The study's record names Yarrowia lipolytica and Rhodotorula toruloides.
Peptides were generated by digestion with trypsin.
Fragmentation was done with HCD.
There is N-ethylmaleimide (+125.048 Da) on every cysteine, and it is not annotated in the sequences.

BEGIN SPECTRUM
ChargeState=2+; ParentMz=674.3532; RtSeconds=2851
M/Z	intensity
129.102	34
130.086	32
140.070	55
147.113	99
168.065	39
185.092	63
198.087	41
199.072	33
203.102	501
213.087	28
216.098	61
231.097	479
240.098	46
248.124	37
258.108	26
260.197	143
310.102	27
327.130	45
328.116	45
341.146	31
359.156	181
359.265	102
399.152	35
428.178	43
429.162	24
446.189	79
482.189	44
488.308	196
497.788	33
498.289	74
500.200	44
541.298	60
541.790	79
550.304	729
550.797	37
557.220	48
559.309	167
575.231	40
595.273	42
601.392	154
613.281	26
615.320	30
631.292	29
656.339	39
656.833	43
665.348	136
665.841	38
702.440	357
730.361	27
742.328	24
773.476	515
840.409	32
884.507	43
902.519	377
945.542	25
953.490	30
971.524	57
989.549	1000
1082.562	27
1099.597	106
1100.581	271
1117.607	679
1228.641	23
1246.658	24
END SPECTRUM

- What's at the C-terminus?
  That is lysine (K).

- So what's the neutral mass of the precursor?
  The neutral mass is 1346.692 Da, from (m/z − 1.00728) × 2.

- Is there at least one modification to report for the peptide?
  Modifications to report: none.

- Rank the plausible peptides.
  {"TEQSEATIEVLK": 0.99}

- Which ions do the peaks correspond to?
  147.113 → y1+
260.197 → y2+
359.265 → y3+
488.308 → y4+
601.392 → y5+
702.440 → y6+
773.476 → y7+
902.519 → y8+
989.549 → y9+
1117.607 → y10+
559.309 → y10++
1246.658 → y11+
231.097 → b2+
359.156 → b3+
446.189 → b4+
575.231 → b5+
129.102 → y1-H2O+
130.086 → y1-NH3+
884.507 → y8-H2O+
1099.597 → y10-H2O+
1100.581 → y10-NH3+
550.304 → y10-H2O++
550.797 → y10-NH3++
1228.641 → y11-H2O+
615.320 → y11-NH3++
213.087 → b2-H2O+
341.146 → b3-H2O+
428.178 → b4-H2O+
429.162 → b4-NH3+
557.220 → b5-H2O+
203.102 → a2+
665.348 → precursor-H2O++
665.841 → precursor-NH3++
198.087 → internal-QS-H2O
216.098 → internal-QS
240.098 → internal-EQ-H2O
258.108 → internal-EQ

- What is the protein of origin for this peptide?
  26S proteasome regulatory subunit RPN1 (RHTO0S_01e03620g, A0A061ADM6, Rhodotorula toruloides), residues 611 to 622 (shared; other genes: 1).

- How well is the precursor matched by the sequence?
  Theory gives m/z 674.3537; the error is then -0.8 ppm.

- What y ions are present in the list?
  y1, y2, y3, y4, y5, y6, y7, y8, y9, y10 and y11.

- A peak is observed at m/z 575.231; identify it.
  m/z: 575.231 | Ion: b5+ | Description: the first 5 residues (TEQSE), charge 1+